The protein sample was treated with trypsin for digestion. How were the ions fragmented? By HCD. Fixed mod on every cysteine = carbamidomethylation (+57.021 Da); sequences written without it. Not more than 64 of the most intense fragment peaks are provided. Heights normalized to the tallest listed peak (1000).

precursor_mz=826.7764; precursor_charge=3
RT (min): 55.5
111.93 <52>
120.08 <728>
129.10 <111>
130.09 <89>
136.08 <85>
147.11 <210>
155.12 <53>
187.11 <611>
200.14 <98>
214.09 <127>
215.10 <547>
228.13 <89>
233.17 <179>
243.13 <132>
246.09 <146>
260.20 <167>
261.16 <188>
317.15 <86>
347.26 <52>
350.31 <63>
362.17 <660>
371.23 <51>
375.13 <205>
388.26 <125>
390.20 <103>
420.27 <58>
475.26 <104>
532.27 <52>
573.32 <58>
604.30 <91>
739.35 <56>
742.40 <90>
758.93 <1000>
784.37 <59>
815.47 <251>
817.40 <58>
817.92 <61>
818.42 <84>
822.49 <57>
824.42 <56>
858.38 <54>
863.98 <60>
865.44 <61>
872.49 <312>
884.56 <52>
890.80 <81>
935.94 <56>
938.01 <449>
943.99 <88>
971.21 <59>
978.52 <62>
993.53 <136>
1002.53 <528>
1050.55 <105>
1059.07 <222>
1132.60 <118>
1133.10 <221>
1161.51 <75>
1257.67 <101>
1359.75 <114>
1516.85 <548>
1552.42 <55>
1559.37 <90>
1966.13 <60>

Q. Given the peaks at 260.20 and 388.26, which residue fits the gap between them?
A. The difference is 128.06, which corresponds to glutamine (Q), residue mass 128.06.

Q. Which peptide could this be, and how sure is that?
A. DVFLEMNIPYSVVRGEQIQLK
Match confidence: 99%

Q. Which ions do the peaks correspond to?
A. 147.11 y1 +K, 260.20 y2 +L, 388.26 y3 +Q, 815.47 y7, 1516.85 y13, 758.93 y13 2+, 872.49 y15 2+ +NI, 938.01 y16 2+ +M, 1002.53 y17 2+ +E, 1059.07 y18 2+ +L, 1132.60 y19 2+ +F, 215.10 b2 +DV, 362.17 b3 +F, 475.26 b4 +L, 604.30 b5 +E, 129.10 y1-H2O, 130.09 y1-NH3, 371.23 y3-NH3, 863.98 y15-NH3 2+, 993.53 y17-H2O 2+, 1050.55 y18-NH3 2+, 187.11 a2, 200.14 int(NI-CO), 228.13 int(NI), 233.17 int(FL-CO), 243.13 int(LE), 246.09 int(MN), 261.16 int(FL), 375.13 int(EMN), 390.20 int(FLE), 120.08 immonium F, 136.08 immonium Y, 1133.10 y19 2+ isotope